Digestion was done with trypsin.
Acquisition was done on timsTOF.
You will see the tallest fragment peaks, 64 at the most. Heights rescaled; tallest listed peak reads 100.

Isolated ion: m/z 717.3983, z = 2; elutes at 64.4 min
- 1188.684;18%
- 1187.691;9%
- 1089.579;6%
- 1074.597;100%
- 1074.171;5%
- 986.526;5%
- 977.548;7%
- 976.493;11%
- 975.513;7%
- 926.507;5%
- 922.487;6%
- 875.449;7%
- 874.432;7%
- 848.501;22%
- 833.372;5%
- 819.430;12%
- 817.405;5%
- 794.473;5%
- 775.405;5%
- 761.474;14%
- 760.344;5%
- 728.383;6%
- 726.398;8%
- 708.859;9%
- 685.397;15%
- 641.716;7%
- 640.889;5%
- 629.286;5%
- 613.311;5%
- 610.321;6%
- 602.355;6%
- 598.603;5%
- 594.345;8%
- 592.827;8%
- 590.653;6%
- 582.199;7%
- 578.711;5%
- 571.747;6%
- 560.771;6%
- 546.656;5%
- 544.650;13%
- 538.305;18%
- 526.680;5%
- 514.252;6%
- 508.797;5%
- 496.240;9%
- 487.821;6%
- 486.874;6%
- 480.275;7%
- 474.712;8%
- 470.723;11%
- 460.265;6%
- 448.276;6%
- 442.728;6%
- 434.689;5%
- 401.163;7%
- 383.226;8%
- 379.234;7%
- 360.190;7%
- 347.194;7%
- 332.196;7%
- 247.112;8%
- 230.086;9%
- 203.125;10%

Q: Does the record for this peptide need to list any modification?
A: Yes - oxidation on M2.

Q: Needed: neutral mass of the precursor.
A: It comes to 1432.782 Da, via (m/z − 1.00728) × 2.

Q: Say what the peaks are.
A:
448.276	y4
761.474	y7
848.501	y8
977.548	y9
1074.597	y10
1187.691	y11
594.345	y11++
247.112	b2
360.190	b3
760.344	b7
986.526	b9
480.275	y9-H2O++
332.196	a3
685.397	parent-CH4SO++
401.163	internal-PESS
514.252	internal-PESSL

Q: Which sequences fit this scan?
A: VM(+15.99)LPESSLLVTTK
Match confidence: 99%

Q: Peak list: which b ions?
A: b2, b3, b7 and b9.

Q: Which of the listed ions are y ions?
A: y4, y7, y8, y9, y10 and y11.

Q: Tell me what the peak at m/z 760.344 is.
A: The peak at m/z 760.344 is the ion b7, which here means the first 7 residues (VMLPESS), charge 1+.